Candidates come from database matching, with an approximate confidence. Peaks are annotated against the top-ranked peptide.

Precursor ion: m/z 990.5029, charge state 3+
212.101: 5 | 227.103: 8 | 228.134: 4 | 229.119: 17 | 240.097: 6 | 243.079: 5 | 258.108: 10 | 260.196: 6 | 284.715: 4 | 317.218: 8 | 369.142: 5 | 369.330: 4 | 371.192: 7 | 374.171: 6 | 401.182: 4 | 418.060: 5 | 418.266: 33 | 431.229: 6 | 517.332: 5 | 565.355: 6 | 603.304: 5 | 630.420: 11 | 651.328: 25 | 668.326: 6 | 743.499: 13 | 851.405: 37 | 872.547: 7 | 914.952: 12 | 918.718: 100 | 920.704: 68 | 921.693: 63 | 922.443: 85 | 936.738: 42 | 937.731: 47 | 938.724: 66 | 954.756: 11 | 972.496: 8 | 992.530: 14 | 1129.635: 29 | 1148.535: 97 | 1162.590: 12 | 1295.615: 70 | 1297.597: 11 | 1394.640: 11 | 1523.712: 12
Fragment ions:
260.20 y2 +IK
317.22 y3 +G
418.27 y4 +T
517.33 y5 +V
630.42 y6 +L
743.50 y7 +I
872.55 y8 +E
1129.64 y10 +EQ
401.18 b4
651.33 b6 +IH
851.41 b8 +AE
922.44 b9 +A
1148.54 b11 +PE
1295.62 b12 +F
1523.71 b14 +VE
227.10 int. PE
229.12 int. VE
240.10 int. EQ-18
258.11 int. EQ
371.19 int. QEI
374.17 int. PEF
Sequences that fit:
  (pyro)-QFAAIHAEAPEFVEMSVEQEILVTGIK - 99%
Chemical formula: C135H209N31O42S | Precursor mass error: -0.8 ppm | Cleavages seen: 15 of 26 | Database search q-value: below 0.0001 | Residues whose order the peaks leave open: Q1-A4, I5-H6, A7-E8, P10-E11, V13-E14, M15-V17, E18-Q19, I26-K27

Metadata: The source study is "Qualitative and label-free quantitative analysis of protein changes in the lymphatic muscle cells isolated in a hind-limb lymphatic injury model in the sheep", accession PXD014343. Species: Ovis aries. Sample details: material: primary lymphatic muscle cells (cultured); medium: DMEM high glucose with 10% fetal bovine serum; pooling: cells pooled from three sheep by leg of origin. Protein cleavage by trypsin. Mass spectrometer: Q Exactive.